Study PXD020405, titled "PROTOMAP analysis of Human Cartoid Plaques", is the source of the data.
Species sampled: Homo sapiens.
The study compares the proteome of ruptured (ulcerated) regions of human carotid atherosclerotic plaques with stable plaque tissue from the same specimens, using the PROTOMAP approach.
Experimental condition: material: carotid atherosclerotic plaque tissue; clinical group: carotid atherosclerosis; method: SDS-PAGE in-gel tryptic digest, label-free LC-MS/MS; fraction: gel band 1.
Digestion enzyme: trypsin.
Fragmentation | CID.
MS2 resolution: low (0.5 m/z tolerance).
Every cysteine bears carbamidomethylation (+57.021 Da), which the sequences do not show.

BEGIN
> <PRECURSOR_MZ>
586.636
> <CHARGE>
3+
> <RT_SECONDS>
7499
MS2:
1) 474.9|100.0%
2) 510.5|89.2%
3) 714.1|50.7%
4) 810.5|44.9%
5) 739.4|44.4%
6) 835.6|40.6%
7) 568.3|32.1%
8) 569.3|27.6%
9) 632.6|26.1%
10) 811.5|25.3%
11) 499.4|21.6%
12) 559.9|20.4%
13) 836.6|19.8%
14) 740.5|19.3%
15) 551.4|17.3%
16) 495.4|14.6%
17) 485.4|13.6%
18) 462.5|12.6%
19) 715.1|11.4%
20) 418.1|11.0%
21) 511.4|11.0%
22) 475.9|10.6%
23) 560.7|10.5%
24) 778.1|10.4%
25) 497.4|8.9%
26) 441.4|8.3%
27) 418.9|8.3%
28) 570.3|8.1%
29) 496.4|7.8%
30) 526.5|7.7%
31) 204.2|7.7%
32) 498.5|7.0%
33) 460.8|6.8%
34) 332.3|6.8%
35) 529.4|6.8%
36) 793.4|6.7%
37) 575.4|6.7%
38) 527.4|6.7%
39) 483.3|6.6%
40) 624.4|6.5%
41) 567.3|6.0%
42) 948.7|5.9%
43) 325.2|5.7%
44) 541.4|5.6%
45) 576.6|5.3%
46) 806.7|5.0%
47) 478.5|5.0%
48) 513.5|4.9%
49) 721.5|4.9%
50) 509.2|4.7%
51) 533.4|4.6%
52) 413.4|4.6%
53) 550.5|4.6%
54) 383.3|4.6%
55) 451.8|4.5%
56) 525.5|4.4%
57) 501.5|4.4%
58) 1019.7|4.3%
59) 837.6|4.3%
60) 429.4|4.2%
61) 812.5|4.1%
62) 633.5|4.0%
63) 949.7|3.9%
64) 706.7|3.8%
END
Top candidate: not identified
Observed mass: 1756.886 Da